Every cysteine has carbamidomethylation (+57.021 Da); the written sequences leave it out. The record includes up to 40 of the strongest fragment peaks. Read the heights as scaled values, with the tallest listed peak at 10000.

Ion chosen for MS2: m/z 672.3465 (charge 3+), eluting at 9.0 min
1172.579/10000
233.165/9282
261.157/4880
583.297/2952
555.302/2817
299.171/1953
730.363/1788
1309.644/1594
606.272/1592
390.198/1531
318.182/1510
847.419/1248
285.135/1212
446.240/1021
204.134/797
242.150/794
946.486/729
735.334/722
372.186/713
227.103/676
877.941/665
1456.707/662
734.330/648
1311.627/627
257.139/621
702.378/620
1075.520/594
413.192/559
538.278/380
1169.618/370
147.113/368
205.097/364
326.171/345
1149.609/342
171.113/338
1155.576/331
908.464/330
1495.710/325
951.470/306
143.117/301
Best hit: IFGLQFHPEVIQSEEGGK - 99%
Molecular formula: C92H139N23O28
Calculated mass: 2014.0160 Da
Mass error: +0.8 ppm
Share of listed intensity explained: 80%
Peak annotations: y11 = 1172.579 | a2 = 233.165 | b2 = 261.157 | int GLQ = 299.171 | y12 = 1309.644 | y6 = 606.272 | y4 = 390.198 | b3 = 318.182 | y8 = 847.419 | int FH = 285.135 | int FGLQ = 446.240 | y2 = 204.134 | int LQ = 242.150 | y9 = 946.486 | y4-H2O = 372.186 | int PE = 227.103 | b15++ = 877.941 | y13 = 1456.707 | y7 = 734.330 | int FH-CO = 257.139 | y10 = 1075.520 | int QFH = 413.192 | y1 = 147.113 | int FG = 205.097 | int PEV = 326.171 | int GL = 171.113 | y17++ = 951.470 | int GL-CO = 143.117

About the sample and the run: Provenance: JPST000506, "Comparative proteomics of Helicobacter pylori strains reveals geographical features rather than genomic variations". The sample: organism: Helicobacter pylori. Proteins were proteolysed with trypsin.